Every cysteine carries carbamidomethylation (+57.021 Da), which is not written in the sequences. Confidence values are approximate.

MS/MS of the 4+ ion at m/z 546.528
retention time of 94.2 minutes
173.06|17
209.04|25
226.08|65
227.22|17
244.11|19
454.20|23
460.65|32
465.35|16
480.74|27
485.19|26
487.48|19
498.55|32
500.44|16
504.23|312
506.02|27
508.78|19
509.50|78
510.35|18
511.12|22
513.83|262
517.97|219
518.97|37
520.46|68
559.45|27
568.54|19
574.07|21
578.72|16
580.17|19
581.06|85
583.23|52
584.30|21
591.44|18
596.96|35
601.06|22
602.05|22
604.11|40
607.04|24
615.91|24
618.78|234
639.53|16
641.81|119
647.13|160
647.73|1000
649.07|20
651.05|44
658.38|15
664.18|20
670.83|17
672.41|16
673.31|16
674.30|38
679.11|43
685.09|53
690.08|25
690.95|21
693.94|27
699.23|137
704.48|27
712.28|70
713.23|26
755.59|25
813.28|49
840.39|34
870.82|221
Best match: DKSLDDITRWLKENRYM
Confidence in the match: confident, 99%
Alternative assignments: none in contention
Chemical formula: C95H151N27O30S; Share of listed intensity explained: 34%; Source protein: Aminopeptidase 1 (ape1, Q9USX1); Location: 866-882; Organism: Schizosaccharomyces pombe; Measured neutral mass: 2182.083 Da; Order not shown by the fragments: D1-L4, T8-W10, N14-M17
Fragment assignments: {"y11^3": 504.23, "b9-H2O^2": 513.83, "y13^2": 870.82, "y10^2": 699.23, "y15-NH3^3 or y15-H2O^3": 641.81, "y13^3": 581.06, "y5": 712.28, "y4": 583.23, "b6": 674.30, "y6": 840.39, "b5": 559.45, "y5 13C": 713.23, "y11^2": 755.59, "b10^2": 615.91, "y4 13C": 584.30}

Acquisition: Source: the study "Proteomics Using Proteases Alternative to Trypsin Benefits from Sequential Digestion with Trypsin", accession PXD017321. Organism: Schizosaccharomyces pombe OY26. The sample: strain: oy26; material: whole cell lysate; extract: in-gel digest with AspN. The protease used was Asp-N. Spectra were acquired by CID fragmentation; the instrument was LTQ Orbitrap Elite. Fragment masses are of low resolution, good to about 0.5 m/z.